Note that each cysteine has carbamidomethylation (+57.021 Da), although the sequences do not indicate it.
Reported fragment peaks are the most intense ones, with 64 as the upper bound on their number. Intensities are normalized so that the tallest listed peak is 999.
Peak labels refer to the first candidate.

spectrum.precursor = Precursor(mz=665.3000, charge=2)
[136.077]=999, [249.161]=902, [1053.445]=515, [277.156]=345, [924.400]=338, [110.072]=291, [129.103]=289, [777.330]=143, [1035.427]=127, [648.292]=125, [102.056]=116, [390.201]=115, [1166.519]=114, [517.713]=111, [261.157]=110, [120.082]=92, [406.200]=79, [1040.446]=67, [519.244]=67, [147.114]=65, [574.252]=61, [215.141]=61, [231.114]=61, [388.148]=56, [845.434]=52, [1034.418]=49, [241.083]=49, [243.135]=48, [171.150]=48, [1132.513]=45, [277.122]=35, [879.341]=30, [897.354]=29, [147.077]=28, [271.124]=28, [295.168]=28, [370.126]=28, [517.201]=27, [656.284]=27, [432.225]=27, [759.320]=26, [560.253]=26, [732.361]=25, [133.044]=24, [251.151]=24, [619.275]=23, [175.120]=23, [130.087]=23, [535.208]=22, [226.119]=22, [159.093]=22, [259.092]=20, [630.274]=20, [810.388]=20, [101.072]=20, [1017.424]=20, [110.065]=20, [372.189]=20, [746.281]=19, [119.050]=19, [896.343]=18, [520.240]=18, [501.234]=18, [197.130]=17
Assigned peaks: 147.114: y1+, 261.157: y2+, 390.201: y3+, 519.244: y4+, 648.292: y5+, 777.330: y6+, 924.400: y7+, 1053.445: y8+, 1166.519: y9+, 277.156: b2+, 406.200: b3+, 129.103: y1-H2O+, 130.087: y1-NH3+, 372.189: y3-H2O+, 501.234: y4-H2O+, 630.274: y5-H2O+, 759.320: y6-H2O+, 1035.427: y8-H2O+, 249.161: a2+, 215.141: internal LE-CO, 241.083: internal EE-H2O, 243.135: internal LE, 259.092: internal EE, 277.122: internal EF, 535.208: internal EFEE, 102.056: Imm-E, 120.082: Imm-F, 136.077: Imm-Y
Plausible peptides:
1) YLEFEEEENK	firm
Monoisotopic mass: 1328.5772 Da; Precursor error: +6.2 ppm; Cleavages seen: 9 of 9; Protein's organism: Homo sapiens; Measured neutral mass: 1328.585 Da

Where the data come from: Species: Homo sapiens. Sample conditions: strain: HMEC; material: cell line. The data were collected using HCD fragmentation.